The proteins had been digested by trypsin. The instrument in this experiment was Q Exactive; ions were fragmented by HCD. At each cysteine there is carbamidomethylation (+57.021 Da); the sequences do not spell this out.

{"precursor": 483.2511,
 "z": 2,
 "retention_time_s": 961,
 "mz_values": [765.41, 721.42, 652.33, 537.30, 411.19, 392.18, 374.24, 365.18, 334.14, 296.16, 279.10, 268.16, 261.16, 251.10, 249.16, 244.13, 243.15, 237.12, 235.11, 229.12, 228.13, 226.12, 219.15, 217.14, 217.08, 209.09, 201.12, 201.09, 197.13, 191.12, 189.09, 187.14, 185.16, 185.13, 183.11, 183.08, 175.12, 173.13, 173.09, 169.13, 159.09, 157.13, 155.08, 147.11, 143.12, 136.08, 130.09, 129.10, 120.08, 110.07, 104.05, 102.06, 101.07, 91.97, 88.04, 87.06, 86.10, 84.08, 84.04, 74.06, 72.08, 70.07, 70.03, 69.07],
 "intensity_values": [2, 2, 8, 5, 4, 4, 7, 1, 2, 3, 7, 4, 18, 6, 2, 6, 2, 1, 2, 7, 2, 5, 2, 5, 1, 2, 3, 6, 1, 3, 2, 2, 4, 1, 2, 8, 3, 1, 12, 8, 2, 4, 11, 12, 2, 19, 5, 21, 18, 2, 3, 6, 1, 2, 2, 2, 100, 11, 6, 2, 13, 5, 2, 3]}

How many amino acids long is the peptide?
8 amino acid residues.

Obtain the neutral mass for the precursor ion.
The value is 964.488 Da, the product of (m/z − 1.00728) and 2.

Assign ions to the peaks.
* 84.04 = imm(E-H2O)
* 84.08 = imm(K-NH3)
* 86.10 = imm(L/I)
* 87.06 = imm(N)
* 88.04 = imm(D)
* 102.06 = a1
* 129.10 = y1-H2O
* 130.09 = y1-NH3
* 136.08 = imm(Y)
* 147.11 = y1
* 157.13 = internal AI-CO
* 173.09 = a2
* 183.08 = b2-H2O
* 185.13 = internal AI
* 201.09 = b2
* 201.12 = internal ID-CO
* 228.13 = internal LN
* 229.12 = internal ID
* 243.15 = y2-H2O
* 244.13 = y2-NH3
* 251.10 = internal DY-CO
* 261.16 = y2
* 279.10 = internal DY
* 296.16 = b3-H2O
* 374.24 = y3
* 392.18 = internal IDY
* 411.19 = b4-H2O
* 537.30 = y4
* 652.33 = y5
* 765.41 = y6

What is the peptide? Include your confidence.
EAIDYLNK (confidence 99%)